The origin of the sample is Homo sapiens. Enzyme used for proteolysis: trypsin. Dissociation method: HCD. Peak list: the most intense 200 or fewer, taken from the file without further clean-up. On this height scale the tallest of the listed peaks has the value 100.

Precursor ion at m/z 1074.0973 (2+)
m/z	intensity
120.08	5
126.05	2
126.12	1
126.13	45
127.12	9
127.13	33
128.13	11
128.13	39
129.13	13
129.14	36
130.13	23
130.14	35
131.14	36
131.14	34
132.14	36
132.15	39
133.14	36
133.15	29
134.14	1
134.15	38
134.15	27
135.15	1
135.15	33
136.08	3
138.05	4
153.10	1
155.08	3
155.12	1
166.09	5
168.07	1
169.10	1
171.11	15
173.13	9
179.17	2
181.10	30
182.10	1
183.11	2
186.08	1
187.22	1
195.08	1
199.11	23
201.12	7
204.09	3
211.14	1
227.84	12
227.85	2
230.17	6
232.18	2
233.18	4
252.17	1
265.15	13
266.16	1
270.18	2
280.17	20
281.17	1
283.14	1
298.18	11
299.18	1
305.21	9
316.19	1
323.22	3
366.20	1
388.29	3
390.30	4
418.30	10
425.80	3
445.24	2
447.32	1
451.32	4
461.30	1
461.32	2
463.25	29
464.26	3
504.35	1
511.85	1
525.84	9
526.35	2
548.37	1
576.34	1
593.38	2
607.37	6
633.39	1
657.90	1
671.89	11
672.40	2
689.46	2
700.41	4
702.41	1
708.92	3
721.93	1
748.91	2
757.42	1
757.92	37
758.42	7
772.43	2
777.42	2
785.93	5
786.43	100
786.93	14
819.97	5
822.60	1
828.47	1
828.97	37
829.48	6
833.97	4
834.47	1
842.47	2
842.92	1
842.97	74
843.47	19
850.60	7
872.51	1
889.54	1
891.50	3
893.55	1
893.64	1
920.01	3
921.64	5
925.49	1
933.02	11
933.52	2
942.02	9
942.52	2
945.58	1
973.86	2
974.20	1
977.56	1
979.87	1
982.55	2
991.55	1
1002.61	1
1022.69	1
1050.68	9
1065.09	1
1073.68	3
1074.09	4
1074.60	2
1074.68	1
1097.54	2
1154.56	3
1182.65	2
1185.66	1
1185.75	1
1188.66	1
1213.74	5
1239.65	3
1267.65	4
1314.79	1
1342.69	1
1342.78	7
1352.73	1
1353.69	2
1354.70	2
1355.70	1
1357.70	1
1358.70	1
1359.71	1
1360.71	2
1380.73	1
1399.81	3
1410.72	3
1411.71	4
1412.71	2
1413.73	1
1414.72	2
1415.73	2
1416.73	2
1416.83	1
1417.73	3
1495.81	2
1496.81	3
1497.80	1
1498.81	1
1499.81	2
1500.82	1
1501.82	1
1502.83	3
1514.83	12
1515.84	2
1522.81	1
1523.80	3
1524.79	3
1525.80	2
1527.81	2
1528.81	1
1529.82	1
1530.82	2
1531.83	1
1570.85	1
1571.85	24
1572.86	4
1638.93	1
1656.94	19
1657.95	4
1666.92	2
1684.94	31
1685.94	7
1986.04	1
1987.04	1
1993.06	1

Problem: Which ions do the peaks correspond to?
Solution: 120.08 immonium F, 126.12 reporter, 126.13 reporter, 127.12 reporter, 127.13 reporter, 128.13 reporter, 128.13 reporter, 129.13 reporter, 129.14 reporter, 130.13 reporter, 130.14 reporter, 131.14 reporter, 131.14 reporter, 132.14 reporter, 132.15 reporter, 133.14 reporter, 133.15 reporter, 134.14 reporter, 134.15 reporter, 134.15 reporter, 135.15 reporter, 135.15 reporter, 136.08 immonium Y, 166.09 y1, 171.11 internal GI, 173.13 internal TV-CO, 181.10 internal PT-H2O, 182.10 internal PT-H2O M+1, 183.11 internal TV-H2O, 199.11 internal PT, 201.12 internal TV, 211.14 internal IP, 265.15 y2, 266.16 y2 M+1, 280.17 internal PTV-H2O, 281.17 internal PTV-H2O M+1, 298.18 internal PTV, 299.18 internal PTV M+1, 305.21 whole tag, 366.20 y3, 390.30 a1, 418.30 b1, 445.24 y4-H2O, 463.25 y4, 464.26 y4 M+1, 504.35 internal K[+304.2071]A, 576.34 y5, 633.39 internal K[+304.2071]AE, 700.41 b7++, 748.91 b8-H2O++, 757.92 b8++, 758.42 b8++ M+1, 777.42 b9-H2O++, 786.43 b9++, 786.93 b9++ M+1, 822.60 a2, 833.97 b10-H2O++, 834.47 b10-H2O++ M+1, 842.97 b10++, 843.47 b10++ M+1, 850.60 b2, 891.50 b11++, 893.64 a3, 921.64 b3, 933.02 b12-H2O++, 933.52 b12-H2O++ M+1, 942.02 b12++, 942.52 b12++ M+1, 982.55 b13-H2O++, 991.55 b13++, 1022.69 a4, 1050.68 b4, 1065.09 precursor-H2O++, 1074.09 precursor++, 1074.60 precursor++ M+1, 1185.75 a5, 1213.74 b5, 1314.79 a6, 1342.78 b6, 1399.81 b7, 1496.81 b8-H2O, 1514.83 b8, 1515.84 b8 M+1, 1571.85 b9, 1572.86 b9 M+1, 1656.94 a10, 1657.95 a10 M+1, 1666.92 b10-H2O, 1684.94 b10, 1685.94 b10 M+1

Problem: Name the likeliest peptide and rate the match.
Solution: [+304.2071]-IK[+304.2071]AEYEGDGIPTVF
Estimated confidence: 99%
Alternatives: none in contention

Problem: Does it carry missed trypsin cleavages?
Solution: The peptide has 1, after K2.

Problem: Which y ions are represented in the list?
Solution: y1, y2, y3, y4 and y5.

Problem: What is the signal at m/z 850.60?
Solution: The annotation at m/z 850.60 is b2, which stands for the first 2 residues (IK), charge 1+.